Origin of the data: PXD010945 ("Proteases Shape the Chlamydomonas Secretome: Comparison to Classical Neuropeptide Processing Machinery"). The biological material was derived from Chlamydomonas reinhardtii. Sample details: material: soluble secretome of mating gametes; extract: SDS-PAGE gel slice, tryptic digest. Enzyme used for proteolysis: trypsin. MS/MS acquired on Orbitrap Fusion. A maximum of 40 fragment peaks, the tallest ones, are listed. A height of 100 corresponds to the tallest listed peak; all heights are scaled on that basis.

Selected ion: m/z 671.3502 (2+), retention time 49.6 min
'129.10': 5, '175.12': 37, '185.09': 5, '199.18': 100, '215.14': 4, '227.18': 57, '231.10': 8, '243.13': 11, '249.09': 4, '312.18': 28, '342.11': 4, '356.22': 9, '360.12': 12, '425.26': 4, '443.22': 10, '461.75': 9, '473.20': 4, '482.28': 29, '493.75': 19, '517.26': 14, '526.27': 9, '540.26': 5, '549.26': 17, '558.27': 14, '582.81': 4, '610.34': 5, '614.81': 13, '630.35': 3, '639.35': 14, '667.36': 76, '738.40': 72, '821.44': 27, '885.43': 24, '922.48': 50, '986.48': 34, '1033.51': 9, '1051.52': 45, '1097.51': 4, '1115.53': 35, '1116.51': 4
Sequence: LLETM(ox)AGQGLHR
Chance of being right: 99%
Other candidates: none in contention
Molecular formula: C56H96N18O18S
Monoisotopic mass: 1340.6871 Da
Precursor error: -0.9 ppm
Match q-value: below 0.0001
Precursor neutral mass: 1340.686 Da
Stretches of unproven order: none
Annotated peaks:
| m/z | ion |
|---|---|
| 175.12 | y1+ |
| 199.18 | a2+ |
| 215.14 | internal LE-CO |
| 227.18 | b2+ |
| 231.10 | internal ET |
| 243.13 | internal LE |
| 249.09 | internal TM(ox) |
| 312.18 | y2+ |
| 356.22 | b3+ |
| 425.26 | y3+ |
| 443.22 | y8++ |
| 461.75 | y9-CH4SO++ |
| 482.28 | y4+ |
| 493.75 | y9++ |
| 526.27 | y10-CH4SO++ |
| 549.26 | y10-H2O++ |
| 558.27 | y10++ |
| 582.81 | y11-CH4SO++ |
| 610.34 | y5+ |
| 614.81 | y11++ |
| 639.35 | p-CH4SO++ |
| 667.36 | y6+ |
| 738.40 | y7+ |
| 821.44 | y8-CH4SO+ |
| 885.43 | y8+ |
| 922.48 | y9-CH4SO+ |
| 986.48 | y9+ |
| 1051.52 | y10-CH4SO+ |
| 1097.51 | y10-H2O+ |
| 1115.53 | y10+ |